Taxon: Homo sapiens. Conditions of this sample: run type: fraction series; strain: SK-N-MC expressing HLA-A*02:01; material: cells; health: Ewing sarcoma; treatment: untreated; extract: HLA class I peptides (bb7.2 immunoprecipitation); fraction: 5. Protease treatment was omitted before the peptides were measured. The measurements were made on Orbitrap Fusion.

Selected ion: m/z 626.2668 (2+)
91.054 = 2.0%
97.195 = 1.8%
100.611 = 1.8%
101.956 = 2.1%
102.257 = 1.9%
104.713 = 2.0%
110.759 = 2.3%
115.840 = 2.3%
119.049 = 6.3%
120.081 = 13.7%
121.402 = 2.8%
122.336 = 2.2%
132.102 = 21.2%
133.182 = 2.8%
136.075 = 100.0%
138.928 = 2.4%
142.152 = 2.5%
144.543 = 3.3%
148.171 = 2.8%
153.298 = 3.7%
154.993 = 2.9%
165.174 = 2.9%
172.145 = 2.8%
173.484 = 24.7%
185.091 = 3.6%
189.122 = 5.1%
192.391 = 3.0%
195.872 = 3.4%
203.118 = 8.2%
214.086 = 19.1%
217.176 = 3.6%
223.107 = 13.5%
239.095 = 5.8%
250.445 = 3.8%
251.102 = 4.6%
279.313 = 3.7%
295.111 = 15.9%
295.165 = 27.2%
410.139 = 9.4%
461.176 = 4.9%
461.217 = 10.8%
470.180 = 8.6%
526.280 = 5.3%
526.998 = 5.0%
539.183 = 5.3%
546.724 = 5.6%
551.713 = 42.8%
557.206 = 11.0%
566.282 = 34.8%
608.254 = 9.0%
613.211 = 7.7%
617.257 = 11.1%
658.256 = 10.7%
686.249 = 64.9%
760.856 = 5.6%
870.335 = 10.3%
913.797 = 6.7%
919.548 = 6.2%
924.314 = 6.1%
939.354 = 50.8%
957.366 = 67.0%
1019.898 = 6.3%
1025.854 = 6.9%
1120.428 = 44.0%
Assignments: y1 (132.10) | y2 (295.17) | y5 (566.28) | b2 (295.11) | b4 (557.21) | b5 (686.25) | b7 (870.34) | b8 (957.37) | b9 (1120.43) | b8-H2O (939.35) | a5 (658.26) | parent-H2O²⁺ (617.26) | internal PS (185.09) | internal SY-CO (223.11) | internal SY (251.10) | internal M[Oxidation]FD (410.14) | internal M[Oxidation]FDE (539.18) | imm F (120.08) | imm Y (136.08)
Assignment: FM[Oxidation]FDEPSSYL
Chance of being right: 0.99
Modifications: oxidation on M2 | Formula: C58H78N10O19S | Backbone bonds with an ion: 6 of 9 | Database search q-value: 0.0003 | Observed mass: 1250.519 Da | Order not fixed by the main ion series: F1-M2, F3-D4, P6-S7